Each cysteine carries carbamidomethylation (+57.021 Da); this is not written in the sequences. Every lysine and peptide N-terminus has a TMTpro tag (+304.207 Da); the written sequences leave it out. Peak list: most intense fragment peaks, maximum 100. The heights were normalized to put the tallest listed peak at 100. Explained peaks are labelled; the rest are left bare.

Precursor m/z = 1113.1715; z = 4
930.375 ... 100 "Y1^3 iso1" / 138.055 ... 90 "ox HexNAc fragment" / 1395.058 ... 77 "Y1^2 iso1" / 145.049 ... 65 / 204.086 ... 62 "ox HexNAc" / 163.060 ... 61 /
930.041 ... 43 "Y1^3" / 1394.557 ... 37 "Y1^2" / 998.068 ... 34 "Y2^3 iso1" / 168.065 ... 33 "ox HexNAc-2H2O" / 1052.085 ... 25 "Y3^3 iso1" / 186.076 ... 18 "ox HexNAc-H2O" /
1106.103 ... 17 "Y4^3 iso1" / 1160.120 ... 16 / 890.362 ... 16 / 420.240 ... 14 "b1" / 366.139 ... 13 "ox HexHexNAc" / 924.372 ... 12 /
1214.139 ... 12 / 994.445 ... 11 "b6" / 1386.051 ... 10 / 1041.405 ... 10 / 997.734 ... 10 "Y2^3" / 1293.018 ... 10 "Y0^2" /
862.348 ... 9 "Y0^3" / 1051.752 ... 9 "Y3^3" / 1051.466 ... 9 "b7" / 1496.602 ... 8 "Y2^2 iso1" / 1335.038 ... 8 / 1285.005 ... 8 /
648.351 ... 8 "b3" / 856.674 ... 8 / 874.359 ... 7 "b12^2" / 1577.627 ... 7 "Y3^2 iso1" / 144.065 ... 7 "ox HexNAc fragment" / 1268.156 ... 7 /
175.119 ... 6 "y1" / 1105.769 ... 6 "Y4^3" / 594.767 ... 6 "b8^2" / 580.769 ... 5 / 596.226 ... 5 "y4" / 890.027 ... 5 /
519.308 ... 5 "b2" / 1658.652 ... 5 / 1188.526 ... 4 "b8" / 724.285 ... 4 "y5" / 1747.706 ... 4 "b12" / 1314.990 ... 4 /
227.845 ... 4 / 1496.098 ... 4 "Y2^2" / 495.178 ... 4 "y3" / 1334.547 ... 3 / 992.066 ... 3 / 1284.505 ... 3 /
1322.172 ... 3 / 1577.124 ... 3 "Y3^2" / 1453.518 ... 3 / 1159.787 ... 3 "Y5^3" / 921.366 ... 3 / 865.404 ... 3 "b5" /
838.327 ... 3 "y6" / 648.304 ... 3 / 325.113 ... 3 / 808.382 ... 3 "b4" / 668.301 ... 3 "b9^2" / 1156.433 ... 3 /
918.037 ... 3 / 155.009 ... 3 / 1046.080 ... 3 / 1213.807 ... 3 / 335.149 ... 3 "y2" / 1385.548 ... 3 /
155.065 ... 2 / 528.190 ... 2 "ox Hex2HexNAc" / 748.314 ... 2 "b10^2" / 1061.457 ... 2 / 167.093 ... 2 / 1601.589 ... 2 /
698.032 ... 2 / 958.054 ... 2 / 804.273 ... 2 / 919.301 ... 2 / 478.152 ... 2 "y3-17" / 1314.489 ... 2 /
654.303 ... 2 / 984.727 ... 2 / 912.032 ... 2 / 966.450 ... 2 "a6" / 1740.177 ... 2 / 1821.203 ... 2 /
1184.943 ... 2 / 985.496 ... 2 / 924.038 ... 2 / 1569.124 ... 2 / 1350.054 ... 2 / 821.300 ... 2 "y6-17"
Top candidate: DVECGEGHFCHDN(+1864.63)QTCCR
P(correct): 90%
Also possible: -
Modified residues: an N-glycan of composition HexNAc2Hex9 on N13
Elemental formula: C165[13C]7H270N34[15N]2O92S4
Mass error: -1.0 ppm
Explained intensity: 69%
Bond coverage: 16 of 17
Source protein: Progranulin (GRN, P28799)
Residues: 518-535
Protein's organism: Homo sapiens

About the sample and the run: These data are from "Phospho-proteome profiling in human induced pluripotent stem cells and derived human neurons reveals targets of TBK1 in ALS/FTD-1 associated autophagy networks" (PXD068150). Organism: Homo sapiens. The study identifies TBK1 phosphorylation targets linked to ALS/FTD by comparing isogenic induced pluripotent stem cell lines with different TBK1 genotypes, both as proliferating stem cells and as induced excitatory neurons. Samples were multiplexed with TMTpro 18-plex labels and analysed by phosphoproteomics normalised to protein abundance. For digestion, trypsin was used. MS/MS fragmentation: HCD.